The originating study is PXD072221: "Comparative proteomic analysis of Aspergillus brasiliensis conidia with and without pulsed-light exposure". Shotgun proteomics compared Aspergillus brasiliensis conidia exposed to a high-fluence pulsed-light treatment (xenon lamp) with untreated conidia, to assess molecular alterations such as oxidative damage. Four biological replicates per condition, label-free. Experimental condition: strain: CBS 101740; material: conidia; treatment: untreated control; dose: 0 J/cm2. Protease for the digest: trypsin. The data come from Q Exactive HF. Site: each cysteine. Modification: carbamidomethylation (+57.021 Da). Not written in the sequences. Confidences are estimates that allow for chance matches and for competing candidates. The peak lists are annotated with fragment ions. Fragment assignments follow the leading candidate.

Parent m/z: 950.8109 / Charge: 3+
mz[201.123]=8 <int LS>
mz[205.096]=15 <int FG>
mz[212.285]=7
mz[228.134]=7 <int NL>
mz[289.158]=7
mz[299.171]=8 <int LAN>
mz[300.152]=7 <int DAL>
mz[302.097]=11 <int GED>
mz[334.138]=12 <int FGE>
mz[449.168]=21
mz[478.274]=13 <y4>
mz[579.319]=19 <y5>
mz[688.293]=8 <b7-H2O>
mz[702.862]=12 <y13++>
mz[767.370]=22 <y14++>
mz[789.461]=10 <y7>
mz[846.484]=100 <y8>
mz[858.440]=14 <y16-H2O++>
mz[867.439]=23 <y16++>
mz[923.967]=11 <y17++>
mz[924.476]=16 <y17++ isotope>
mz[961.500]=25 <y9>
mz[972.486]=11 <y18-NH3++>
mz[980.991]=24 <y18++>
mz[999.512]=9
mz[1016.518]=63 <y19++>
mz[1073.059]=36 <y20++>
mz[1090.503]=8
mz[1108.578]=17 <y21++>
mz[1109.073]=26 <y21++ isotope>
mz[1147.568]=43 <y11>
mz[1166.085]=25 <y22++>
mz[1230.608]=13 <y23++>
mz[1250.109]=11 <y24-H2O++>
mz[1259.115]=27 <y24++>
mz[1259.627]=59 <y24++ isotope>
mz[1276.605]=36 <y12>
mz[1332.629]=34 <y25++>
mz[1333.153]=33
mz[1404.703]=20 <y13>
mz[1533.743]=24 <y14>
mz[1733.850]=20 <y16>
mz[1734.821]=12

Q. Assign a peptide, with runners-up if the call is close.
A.
- SVFGEDALANLSIEKEGEDGPITGFVR (confidence 99%)

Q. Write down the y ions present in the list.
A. y4, y5, y7, y8, y9, y11, y12, y13, y14, y16, y17, y18, y19, y20, y21, y22, y23, y24 and y25.

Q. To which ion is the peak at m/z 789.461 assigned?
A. The ion y7 gives the peak at m/z 789.461; it corresponds to the last 7 residues (PITGFVR), charge 1+.

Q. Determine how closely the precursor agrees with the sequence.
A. We calculate m/z 950.8100, so the error is +0.9 ppm.

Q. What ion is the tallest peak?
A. Peak m/z 846.484 -> y8: the last 8 residues (GPITGFVR), charge 1+.